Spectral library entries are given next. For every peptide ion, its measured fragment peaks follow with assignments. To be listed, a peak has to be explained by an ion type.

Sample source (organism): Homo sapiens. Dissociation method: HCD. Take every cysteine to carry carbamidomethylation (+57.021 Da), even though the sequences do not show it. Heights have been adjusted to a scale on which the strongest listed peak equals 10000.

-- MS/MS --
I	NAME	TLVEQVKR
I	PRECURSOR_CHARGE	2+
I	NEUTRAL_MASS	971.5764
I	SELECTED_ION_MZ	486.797
|m/z|rel. int.|assignment|
|---:|---:|---:|
|175.120|1383|y1|
|187.145|8848|a2|
|201.124|304|VE-CO internal|
|215.140|5591|b2|
|229.120|528|VE internal|
|258.110|102|EQ internal|
|265.677|113|y4++|
|303.215|392|y2|
|314.209|556|b3|
|321.192|321|y5-H2O++|
|330.197|295|y5++|
|357.180|405|VEQ internal|
|379.732|3799|y6++|
|402.285|676|y3|
|436.273|966|y7++|
|477.794|344|precursor-H2O++|
|478.290|365|precursor-NH3++|
|513.318|227|y4-NH3|
|530.344|2234|y4|
|641.376|240|y5-H2O|
|642.364|342|y5-NH3|
|659.387|5752|y5|
|741.434|384|y6-NH3|
|758.455|10000|y6|
|871.544|249|y7|
Reliability: 99%

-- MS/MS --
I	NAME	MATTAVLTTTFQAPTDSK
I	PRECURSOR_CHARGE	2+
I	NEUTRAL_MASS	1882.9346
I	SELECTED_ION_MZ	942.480
|m/z|rel. int.|assignment|
|---:|---:|---:|
|129.103|843|y1-H2O|
|173.093|424|AT internal|
|175.091|410|a2|
|187.144|425|LT-CO internal|
|203.085|1162|b2|
|215.139|332|LT internal|
|234.146|1146|y2|
|286.122|509|b3-H2O|
|304.133|520|b3|
|314.136|509|PTD internal|
|345.178|979|ATTA internal|
|349.174|478|y3|
|387.170|1301|b4-H2O|
|448.224|386|a5|
|450.218|321|y4|
|458.205|1763|b5-H2O|
|476.214|1810|b5|
|529.262|1241|y5-H2O|
|539.264|959|y10-H2O++|
|547.274|10000|y5|
|575.288|1396|b6|
|600.304|376|y6-H2O|
|618.312|4617|y6|
|688.375|347|b7|
|728.355|485|y7-H2O|
|729.346|1204|y7-NH3|
|746.371|1674|y7|
|893.436|2234|y8|
|994.479|2625|y9|
|1095.531|3442|y10|
|1196.583|6650|y11|
|1291.659|496|y12-H2O|
|1309.668|5347|y12|
|1390.730|417|y13-H2O|
|1408.738|2573|y13|
|1479.768|1088|y14|
Reliability: 99%

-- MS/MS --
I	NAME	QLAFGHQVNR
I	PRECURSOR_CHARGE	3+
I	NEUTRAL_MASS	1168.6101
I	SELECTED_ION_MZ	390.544
|m/z|rel. int.|assignment|
|---:|---:|---:|
|84.045|2849|Imm-Q-NH3|
|86.097|7939|Imm-L/I|
|101.072|1583|a1|
|110.072|10000|Imm-H|
|112.087|1013|Imm-R-NH3|
|120.081|8369|Imm-F|
|167.093|940|GH-CO internal|
|175.119|3276|y1|
|195.088|1765|GH internal|
|214.156|1182|a2|
|224.140|1066|b2-H2O|
|225.124|866|b2-NH3|
|272.136|1119|y2-NH3|
|289.163|1350|y2|
|295.178|669|b3-H2O|
|318.666|1029|b6-H2O++|
|327.178|4709|y5++|
|347.175|1094|y6-NH3++|
|355.689|3704|y6++|
|384.540|1970|precursor-H2O+++|
|388.230|3276|y3|
|420.710|632|y7-NH3++|
|429.223|2810|y7++|
|464.741|2996|y8++|
|498.277|657|y4-H2O|
|499.267|2637|b5-H2O|
|516.291|5615|y4|
|710.370|1926|y6|
Reliability: 99%

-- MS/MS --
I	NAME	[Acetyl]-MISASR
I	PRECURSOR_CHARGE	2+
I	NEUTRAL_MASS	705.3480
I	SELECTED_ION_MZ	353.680
|m/z|rel. int.|assignment|
|---:|---:|---:|
|146.063|1466|a1|
|158.093|347|y1-NH3|
|159.076|253|SA internal|
|173.129|454|IS-CO internal|
|174.058|564|b1|
|175.119|1003|y1|
|201.123|320|IS internal|
|245.125|794|y2-NH3|
|262.151|339|y2|
|267.156|283|y5++|
|287.142|206|b2|
|316.161|215|y3-NH3|
|333.188|1823|y3|
|402.210|389|y4-H2O|
|403.194|317|y4-NH3|
|420.220|10000|y4|
|515.295|430|y5-H2O|
|533.304|4314|y5|
Reliability: 98%